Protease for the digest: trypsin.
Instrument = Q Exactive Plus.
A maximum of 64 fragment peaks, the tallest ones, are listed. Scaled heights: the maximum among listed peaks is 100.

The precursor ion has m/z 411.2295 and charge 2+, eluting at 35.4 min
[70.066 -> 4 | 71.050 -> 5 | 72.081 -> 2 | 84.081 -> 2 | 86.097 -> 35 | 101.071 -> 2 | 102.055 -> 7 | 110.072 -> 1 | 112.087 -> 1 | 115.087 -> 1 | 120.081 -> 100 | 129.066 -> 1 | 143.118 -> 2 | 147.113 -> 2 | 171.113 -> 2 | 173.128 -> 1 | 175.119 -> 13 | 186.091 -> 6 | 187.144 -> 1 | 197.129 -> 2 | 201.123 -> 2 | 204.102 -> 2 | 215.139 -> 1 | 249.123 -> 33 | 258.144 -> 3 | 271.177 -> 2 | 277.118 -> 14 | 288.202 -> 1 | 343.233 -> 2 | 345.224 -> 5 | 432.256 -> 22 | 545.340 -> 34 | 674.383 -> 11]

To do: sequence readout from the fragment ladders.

The neutral mass is 820.444 Da for the 2+ precursor at m/z 411.2295.

y series read C-terminus first; origin at water plus a proton (19.018):
y1 175.119: +156.101 = R
y2 288.202: +113.083 = L/I
y3 345.224: +57.022 = G
y4 432.256: +87.032 = S
y5 545.340: +113.084 = L/I
y6 674.383: +129.043 = E
From: last y ion; to: whole peptide (MH+); difference: 147.07 = F

So the match is FEISGIR, and its mass works out to 820.444 Da. The masses do not tell L from I, so that choice is not read from the ladders.

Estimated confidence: 98%
Marked peaks:
m/z 120.081: imm(F)
m/z 86.097: imm(L/I)
m/z 545.340: y5
m/z 249.123: a2
m/z 432.256: y4
m/z 277.118: b2
m/z 175.119: y1
m/z 674.383: y6
m/z 102.055: imm(E)
m/z 345.224: y3
m/z 258.144: internal ISG
m/z 143.118: internal GI-CO
m/z 271.177: y2-NH3
m/z 171.113: internal GI
m/z 201.123: internal IS
m/z 173.128: internal IS-CO
m/z 112.087: imm(R-NH3)
m/z 288.202: y2